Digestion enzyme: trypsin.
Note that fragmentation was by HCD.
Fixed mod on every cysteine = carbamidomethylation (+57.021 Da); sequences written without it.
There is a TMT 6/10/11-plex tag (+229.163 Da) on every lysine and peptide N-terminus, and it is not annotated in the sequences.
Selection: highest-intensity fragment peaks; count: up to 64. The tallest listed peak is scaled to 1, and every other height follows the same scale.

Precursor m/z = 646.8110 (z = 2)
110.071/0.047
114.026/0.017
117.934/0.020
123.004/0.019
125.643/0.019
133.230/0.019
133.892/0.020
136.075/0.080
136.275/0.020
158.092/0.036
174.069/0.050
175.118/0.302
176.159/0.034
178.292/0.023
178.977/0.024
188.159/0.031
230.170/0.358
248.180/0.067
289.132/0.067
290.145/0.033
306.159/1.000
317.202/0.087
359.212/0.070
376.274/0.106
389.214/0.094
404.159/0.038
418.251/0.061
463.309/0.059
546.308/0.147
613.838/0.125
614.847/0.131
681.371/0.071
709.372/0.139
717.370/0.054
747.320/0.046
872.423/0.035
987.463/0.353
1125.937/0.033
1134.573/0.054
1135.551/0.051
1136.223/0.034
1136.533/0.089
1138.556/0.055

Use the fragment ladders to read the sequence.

For precursor m/z 646.8110 and charge 2+: neutral mass 1291.607 Da.

y ladder, starting at 19.018 for water plus a proton, read from the C-terminus:
y1 175.118: +156.100 = R
y2 306.159: +131.041 = M
y 747.320: +441.161 = an unread stretch
Intact peptide (MH+) less the final y ion: 545.29 = a gap that fits C(+57.02) + R, after taking off the terminal +229.16 (order open)

b fragments, read from the N-terminus, starting with one proton (1.007):
b1 317.202: +316.195 = S with the terminal +229.16
b2 418.251: +101.049 = T
b3 546.308: +128.057 = Q
b4 709.372: +163.064 = Y
b6 987.463: +278.091 = a gap that fits D + Y, or F + M, or M + M(+15.99) (order open)
Remaining mass between the last b ion and MH+ - H2O: 287.14 = a gap that fits M + R, or T + W (order open)

Partial sequence: STQY[278.091 Da]MR.

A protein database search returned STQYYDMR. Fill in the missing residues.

Gap 278.091 -> YD (278.090)
Whole peptide: calculated 1291.607 Da, measured 1291.607.

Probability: 99%
Peak assignments:
- Imm-Y, 136.075
- y1-NH3, 158.092
- y1, 175.118
- cleaved tag, 230.170
- y2-NH3, 289.132
- y2, 306.159
- b1, 317.202
- y3-NH3, 404.159
- b2, 418.251
- b3, 546.308
- b4, 709.372
- y5, 747.320
- b6, 987.463